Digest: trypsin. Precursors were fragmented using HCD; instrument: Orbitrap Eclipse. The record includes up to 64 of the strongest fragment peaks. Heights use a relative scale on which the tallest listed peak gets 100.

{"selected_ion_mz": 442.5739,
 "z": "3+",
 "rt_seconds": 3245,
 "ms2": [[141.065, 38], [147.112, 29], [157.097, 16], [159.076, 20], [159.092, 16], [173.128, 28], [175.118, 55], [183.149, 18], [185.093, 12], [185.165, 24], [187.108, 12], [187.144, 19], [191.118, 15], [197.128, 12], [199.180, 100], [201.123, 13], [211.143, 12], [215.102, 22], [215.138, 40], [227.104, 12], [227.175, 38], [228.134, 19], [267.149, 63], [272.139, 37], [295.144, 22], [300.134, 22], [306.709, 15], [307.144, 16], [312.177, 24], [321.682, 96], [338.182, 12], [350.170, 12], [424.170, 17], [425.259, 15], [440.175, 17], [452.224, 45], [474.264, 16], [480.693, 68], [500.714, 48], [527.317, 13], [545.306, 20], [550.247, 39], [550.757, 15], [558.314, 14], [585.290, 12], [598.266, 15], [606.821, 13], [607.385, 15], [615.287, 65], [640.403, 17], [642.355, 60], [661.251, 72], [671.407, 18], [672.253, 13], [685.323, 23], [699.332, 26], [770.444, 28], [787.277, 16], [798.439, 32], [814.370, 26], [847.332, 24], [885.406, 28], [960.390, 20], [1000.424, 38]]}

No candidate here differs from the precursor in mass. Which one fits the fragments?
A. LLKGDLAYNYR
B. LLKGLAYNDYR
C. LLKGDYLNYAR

Candidate A: LLKGDLAYNYR. Totals of matched b and y ions: 8 for A, 5 for B and 4 for C.

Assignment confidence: very likely, 90%
Annotation:
ion	m/z
y1	175.118
y2	338.182
y3	452.224
y4	615.287
y10++	606.821
b2	227.175
b5	527.317
b6	640.403
y4-NH3	598.266
a2	199.180
Probable co-eluting peptide: LLVDADNC[Carbamidomethyl]LHR/3 at m/z 442.56, with y2 312.177, y3 425.259, y4 585.290, y5 699.332, y8 1000.424